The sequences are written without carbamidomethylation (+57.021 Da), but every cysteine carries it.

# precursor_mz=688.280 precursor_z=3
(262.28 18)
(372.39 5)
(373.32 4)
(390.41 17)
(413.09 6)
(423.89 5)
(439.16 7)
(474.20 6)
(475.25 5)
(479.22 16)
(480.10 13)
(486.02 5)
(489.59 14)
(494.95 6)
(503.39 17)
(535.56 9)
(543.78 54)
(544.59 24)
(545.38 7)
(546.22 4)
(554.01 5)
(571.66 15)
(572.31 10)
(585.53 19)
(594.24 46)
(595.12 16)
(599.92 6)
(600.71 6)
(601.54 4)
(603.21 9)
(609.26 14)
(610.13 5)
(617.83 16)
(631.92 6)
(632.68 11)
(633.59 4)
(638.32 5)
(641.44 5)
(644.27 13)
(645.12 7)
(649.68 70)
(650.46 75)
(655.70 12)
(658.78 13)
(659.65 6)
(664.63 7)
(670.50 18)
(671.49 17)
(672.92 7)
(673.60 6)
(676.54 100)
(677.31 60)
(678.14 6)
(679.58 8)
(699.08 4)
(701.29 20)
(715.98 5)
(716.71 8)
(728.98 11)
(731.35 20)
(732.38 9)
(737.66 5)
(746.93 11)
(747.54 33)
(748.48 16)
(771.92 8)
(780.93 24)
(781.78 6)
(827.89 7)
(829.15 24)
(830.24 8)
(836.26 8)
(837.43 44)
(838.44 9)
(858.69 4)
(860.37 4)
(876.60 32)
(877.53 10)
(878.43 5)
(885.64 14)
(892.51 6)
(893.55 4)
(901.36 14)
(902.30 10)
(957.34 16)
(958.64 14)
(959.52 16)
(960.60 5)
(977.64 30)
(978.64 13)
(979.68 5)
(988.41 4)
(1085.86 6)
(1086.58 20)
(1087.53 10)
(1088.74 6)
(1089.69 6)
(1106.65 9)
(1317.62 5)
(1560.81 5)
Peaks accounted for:
- 262.28: y2 +DK
- 390.41: y3 +Q
- 503.39: y4 +L
- 632.68: y5 +E
- 747.54: y6 +D
- 876.60: y7 +E
- 977.64: y8 +T
- 489.59: y8++
- 1106.65: y9 +Q[Deamidated]
- 554.01: y9++
- 617.83: y10++ +Q
- 958.64: y15++
- 572.31: b4
- 701.29: b5 +E
- 957.34: b7 +QQ
- 1086.58: b8 +Q[Deamidated]
- 543.78: b8++
- 594.24: b9++ +T
- 658.78: b10++ +E
- 1560.81: b12 +DE
- 780.93: b12++
- 837.43: b13++ +L
- 901.36: b14++ +Q
- 372.39: y3-H2O
- 885.64: y14-H2O++
- 474.20: b4-H3PO4
- 731.35: b6-H3PO4
- 988.41: b8-H3PO4
- 494.95: b8-H3PO4++
- 585.53: b9-H2O++
- 649.68: b10-H2O++
- 771.92: b12-H2O++
- 892.51: b14-H2O++
- 633.59: y5 isotope
- 732.38: b6-H3PO4 isotope
- 748.48: y6 isotope
- 877.53: y7 isotope
- 978.64: y8 isotope
- 1087.53: b8 isotope
Suggested sequence: FQS[Phospho]EEQQQ[Deamidated]TEDELQDK (low, 55%); or FQS[Phospho]EEQQ[Deamidated]QTEDELQDK (very low, 30%); or FQS[Phospho]EEQ[Deamidated]QQTEDELQDK (very low, 10%)
The doubt is over which residue is modified.
Measured neutral mass: 2061.818 Da

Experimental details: The specimen is from Arabidopsis thaliana. Recorded for this sample: strain: Columbia-0; genotype: wild type; time: 10 d growth, 5 min treatment; medium: modified Murashige and Skoog liquid medium with 1% sucrose; extract: soluble fraction, phosphopeptides enriched by TiO2; fraction: SCX fraction 4. The instrument was LTQ Orbitrap. MS2 resolution: low (0.5 m/z tolerance).